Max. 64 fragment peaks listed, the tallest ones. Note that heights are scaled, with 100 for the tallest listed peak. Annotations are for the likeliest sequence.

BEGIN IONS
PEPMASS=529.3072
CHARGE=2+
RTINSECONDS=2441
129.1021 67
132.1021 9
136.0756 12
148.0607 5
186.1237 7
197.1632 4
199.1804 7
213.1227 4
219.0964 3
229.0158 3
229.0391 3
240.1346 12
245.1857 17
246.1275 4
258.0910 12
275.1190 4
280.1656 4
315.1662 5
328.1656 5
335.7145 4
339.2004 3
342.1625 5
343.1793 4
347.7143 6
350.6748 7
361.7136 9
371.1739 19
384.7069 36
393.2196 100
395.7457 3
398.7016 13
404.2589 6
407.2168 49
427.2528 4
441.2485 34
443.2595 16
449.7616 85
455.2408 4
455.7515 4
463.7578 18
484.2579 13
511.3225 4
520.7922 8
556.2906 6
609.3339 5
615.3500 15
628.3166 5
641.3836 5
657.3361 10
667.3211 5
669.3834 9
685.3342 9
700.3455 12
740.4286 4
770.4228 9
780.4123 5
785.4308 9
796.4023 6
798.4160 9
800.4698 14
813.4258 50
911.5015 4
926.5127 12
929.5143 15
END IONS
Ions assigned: 132.1021 y1 | 240.1346 b2-H2O | 245.1857 y2 | 315.1662 b3 | 342.1625 b6-NH3++ | 350.6748 b6++ | 371.1739 PC[Carbamidomethyl]I internal | 398.7016 b7-NH3++ | 407.2168 b7++ | 443.2595 b4 | 455.2408 b8-NH3++ | 463.7578 b8++ | 484.2579 PC[Carbamidomethyl]II internal | 520.7922 prec-NH3++ | 615.3500 y5 | 700.3455 b6 | 785.4308 a7 | 796.4023 b7-NH3 | 800.4698 y7 | 813.4258 b7 | 911.5015 y8-H2O | 926.5127 b8 | 929.5143 y8
Peptide candidates:
1) KEGKPC[Carbamidomethyl]III 99%
PTMs: carbamidomethylation on C6
Formula: C47H84N12O13S
Precursor error: -0.3 ppm
Explained intensity: 39%
Bonds covered: 7 of 8
Protein: Sodium/potassium-transporting ATPase subunit beta-1 (ATP1B1, P05026)
Protein's organism: Homo sapiens
Stretches of unproven order: P5-C6

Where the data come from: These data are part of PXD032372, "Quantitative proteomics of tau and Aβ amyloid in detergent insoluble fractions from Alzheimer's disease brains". The sample comes from Homo sapiens. Conditions of this sample: material: frontal cortex; clinical group: Alzheimer's disease. Proteolysis was carried out with Lys-N. Acquired on Orbitrap Eclipse with HCD.